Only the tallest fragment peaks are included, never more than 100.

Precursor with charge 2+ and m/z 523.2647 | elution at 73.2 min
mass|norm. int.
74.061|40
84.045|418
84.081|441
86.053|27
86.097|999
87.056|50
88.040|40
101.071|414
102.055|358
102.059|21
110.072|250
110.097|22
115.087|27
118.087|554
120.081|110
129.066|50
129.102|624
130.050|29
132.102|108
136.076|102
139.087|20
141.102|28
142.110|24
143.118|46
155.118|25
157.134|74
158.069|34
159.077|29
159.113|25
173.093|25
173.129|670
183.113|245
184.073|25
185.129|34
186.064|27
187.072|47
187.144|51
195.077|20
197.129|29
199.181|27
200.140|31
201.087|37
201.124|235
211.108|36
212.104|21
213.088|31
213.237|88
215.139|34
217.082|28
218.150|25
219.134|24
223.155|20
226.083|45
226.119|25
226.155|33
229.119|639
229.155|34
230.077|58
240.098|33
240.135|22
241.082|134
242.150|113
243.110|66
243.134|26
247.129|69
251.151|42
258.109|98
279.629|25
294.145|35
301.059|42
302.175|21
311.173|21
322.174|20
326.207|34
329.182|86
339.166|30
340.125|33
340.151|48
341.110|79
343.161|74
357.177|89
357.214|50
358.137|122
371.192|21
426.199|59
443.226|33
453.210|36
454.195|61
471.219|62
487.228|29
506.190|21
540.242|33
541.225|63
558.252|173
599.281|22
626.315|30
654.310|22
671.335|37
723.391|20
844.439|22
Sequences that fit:
1. SLQNDLQEV (very strong)
Modifications: none; Chemical formula: C43H72N12O18; Theoretical neutral mass: 1044.5088 Da; Error: +5.8 ppm; Intensity explained: 61%; Bonds covered: 7 of 8; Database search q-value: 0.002; Protein: Spartin (SPART, Q8N0X7); Protein positions: 102-110; Neutral mass: 1044.515 Da
Assigned peaks: {"86.097": "imm L/I", "173.129": "a2", "229.119": "y2-18", "118.087": "y1", "84.045": "imm E-18", "101.071": "imm Q", "102.055": "imm E", "183.113": "b2-18", "201.124": "b2", "558.252": "b5", "358.137": "internal QND", "242.150": "internal LQ", "258.109": "internal QE", "357.177": "y3-18", "329.182": "b3", "343.161": "internal NDL", "247.129": "y2", "243.110": "internal QN", "541.225": "b5-17", "471.219": "internal LQND", "426.199": "b4-17", "230.077": "internal ND", "87.056": "imm N", "88.040": "imm D", "671.335": "b6", "540.242": "b5-18", "240.098": "internal QE-18", "443.226": "b4", "654.310": "b6-17", "311.173": "b3-18", "371.192": "internal LQE"}

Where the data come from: Sample species: Homo sapiens. Conditions of this sample: strain: HAP1; material: cultured cells; extract: HLA class I immunopeptides (W6/32 immunoprecipitation). Data were acquired on peptides that had not been treated with a protease. Instrument and fragmentation method: Q Exactive HF, HCD.